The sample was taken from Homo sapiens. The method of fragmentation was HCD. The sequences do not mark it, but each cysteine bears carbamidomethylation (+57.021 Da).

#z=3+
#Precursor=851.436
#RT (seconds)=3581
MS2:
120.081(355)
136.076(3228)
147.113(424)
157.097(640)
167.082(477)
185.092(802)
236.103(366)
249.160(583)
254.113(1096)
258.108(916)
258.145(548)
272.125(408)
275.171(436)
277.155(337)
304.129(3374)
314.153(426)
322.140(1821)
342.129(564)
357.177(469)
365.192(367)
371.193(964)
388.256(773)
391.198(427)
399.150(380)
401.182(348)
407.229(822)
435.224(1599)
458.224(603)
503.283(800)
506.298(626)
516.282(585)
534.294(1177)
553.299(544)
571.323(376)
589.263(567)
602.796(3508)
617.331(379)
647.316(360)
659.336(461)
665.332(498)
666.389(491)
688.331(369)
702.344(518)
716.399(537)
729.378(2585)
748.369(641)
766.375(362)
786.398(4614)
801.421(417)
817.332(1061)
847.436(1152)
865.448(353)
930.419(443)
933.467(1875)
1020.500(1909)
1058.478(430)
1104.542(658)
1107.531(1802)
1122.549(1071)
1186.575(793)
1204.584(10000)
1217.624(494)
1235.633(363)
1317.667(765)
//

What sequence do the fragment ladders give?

The precursor at m/z 851.436, charge 3+, has a neutral mass of 2551.286 Da.

y series, read from the C-terminus, beginning at water plus a proton (19.018):
y1 147.113: +128.095 = K
y2 275.171: +128.058 = Q
y3 388.256: +113.085 = L/I
y4 503.283: +115.027 = D
y6 729.378: +226.095 = tentatively E + P, order unknown
y7 786.398: +57.020 = G
y8 933.467: +147.069 = F
y9 1020.500: +87.033 = S
y10 1107.531: +87.031 = S
y11 1204.584: +97.053 = P
y12 1317.667: +113.083 = L/I
From the last y ion to the whole peptide (MH+): 1234.63 = an open gap

Take a proton (1.007) as the start and read the b series from the N-terminus:
b 322.140: +321.133 = an open gap
b 435.224: +113.084 = L/I
b 534.294: +99.070 = V
b 665.332: +131.038 = M
b 766.375: +101.043 = T
b 865.448: +99.073 = V
b 1122.549: +257.101 = tentatively A + W, or C(+57.02) + P, or E + Q, order unknown
b 1235.633: +113.084 = L/I

These steps get as far as (321.133 Da)LVMTV(257.101 Da)LLPSSFG(226.095 Da)DLQK, leaving the gaps open. Any L could be I.

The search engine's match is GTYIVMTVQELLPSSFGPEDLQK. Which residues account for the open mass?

GTY weighs 321.132, for the gap of 321.133.
QE weighs 257.101, for the gap of 257.101.
PE weighs 226.095, for the gap of 226.095.
Calculated mass 2551.288 Da; observed 2551.286 Da.

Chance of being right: 99%
Peaks accounted for: y1 (147.113), y2 (275.171), y3 (388.256), y4 (503.283), y6 (729.378), y6++ (365.192), y7 (786.398), y8 (933.467), y9 (1020.500), y10 (1107.531), y11 (1204.584), y11++ (602.796), y12 (1317.667), y12++ (659.336), b3 (322.140), b4 (435.224), b5 (534.294), b6 (665.332), b7 (766.375), b8 (865.448), b10 (1122.549), b11 (1235.633), y2-NH3 (258.145), y11-H2O (1186.575), b3-H2O (304.129), b5-H2O (516.282), b6-H2O (647.316), b7-H2O (748.369), b8-H2O (847.436), b10-H2O (1104.542), b11-H2O (1217.624), a4 (407.229), a5 (506.298), int PS-CO (157.097), int PS-H2O (167.082), int PS (185.092), int YI-CO (249.160), int PSS-H2O (254.113), int QE (258.108), int PSS (272.125), int YI (277.155), int PED (342.129), int VQE (357.177), int QEL (371.193), int GPED (399.150), int TVQE (458.224), F immonium (120.081), Y immonium (136.076)